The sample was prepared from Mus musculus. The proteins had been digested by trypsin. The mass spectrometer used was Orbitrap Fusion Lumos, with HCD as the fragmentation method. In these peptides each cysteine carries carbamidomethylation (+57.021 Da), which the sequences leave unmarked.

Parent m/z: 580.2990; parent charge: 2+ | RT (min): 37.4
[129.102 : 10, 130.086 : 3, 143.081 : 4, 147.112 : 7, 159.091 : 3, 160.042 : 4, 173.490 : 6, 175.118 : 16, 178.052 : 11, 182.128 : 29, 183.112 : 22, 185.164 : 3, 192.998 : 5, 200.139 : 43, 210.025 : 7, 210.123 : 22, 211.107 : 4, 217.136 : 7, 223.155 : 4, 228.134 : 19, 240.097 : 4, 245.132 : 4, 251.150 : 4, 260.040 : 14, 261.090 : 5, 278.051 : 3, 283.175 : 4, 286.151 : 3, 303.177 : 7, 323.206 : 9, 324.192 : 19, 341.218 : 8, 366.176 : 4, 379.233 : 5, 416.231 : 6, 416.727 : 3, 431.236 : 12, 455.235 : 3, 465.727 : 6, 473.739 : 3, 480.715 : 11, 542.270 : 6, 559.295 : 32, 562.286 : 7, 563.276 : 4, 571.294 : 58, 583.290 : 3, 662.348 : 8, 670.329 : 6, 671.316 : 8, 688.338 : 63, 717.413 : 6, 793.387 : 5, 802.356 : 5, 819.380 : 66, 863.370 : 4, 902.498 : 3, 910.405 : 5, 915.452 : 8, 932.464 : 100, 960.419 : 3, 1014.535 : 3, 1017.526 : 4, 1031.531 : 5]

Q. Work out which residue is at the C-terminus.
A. Arginine, R.

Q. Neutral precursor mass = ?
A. 1158.583 Da [(m/z − 1.00728) × 2].

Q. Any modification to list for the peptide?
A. Nope.

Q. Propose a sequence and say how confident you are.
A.
* QVLMEQQQR	0.99

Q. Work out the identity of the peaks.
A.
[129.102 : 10 unassigned, 130.086 : 3 unassigned, 143.081 : 4 unassigned, 147.112 : 7 unassigned, 159.091 : 3 unassigned, 160.042 : 4 unassigned, 173.490 : 6 unassigned, 175.118 : 16 y1, 178.052 : 11 unassigned, 182.128 : 29 unassigned, 183.112 : 22 unassigned, 185.164 : 3 unassigned, 192.998 : 5 unassigned, 200.139 : 43 a2, 210.025 : 7 unassigned, 210.123 : 22 b2-H2O, 211.107 : 4 b2-NH3, 217.136 : 7 LM-CO internal, 223.155 : 4 unassigned, 228.134 : 19 b2, 240.097 : 4 unassigned, 245.132 : 4 LM internal, 251.150 : 4 unassigned, 260.040 : 14 unassigned, 261.090 : 5 ME internal, 278.051 : 3 unassigned, 283.175 : 4 unassigned, 286.151 : 3 y2-NH3, 303.177 : 7 y2, 323.206 : 9 b3-H2O, 324.192 : 19 b3-NH3, 341.218 : 8 b3, 366.176 : 4 unassigned, 379.233 : 5 unassigned, 416.231 : 6 unassigned, 416.727 : 3 unassigned, 431.236 : 12 y3, 455.235 : 3 b4-NH3, 465.727 : 6 unassigned, 473.739 : 3 unassigned, 480.715 : 11 unassigned, 542.270 : 6 y4-NH3, 559.295 : 32 y4, 562.286 : 7 unassigned, 563.276 : 4 unassigned, 571.294 : 58 prec-H2O++, 583.290 : 3 b5-H2O, 662.348 : 8 unassigned, 670.329 : 6 y5-H2O, 671.316 : 8 y5-NH3, 688.338 : 63 y5, 717.413 : 6 unassigned, 793.387 : 5 unassigned, 802.356 : 5 y6-NH3, 819.380 : 66 y6, 863.370 : 4 unassigned, 902.498 : 3 unassigned, 910.405 : 5 unassigned, 915.452 : 8 unassigned, 932.464 : 100 y7, 960.419 : 3 unassigned, 1014.535 : 3 unassigned, 1017.526 : 4 unassigned, 1031.531 : 5 y8]

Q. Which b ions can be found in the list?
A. b2 and b3.

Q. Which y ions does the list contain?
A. y1, y2, y3, y4, y5, y6, y7 and y8.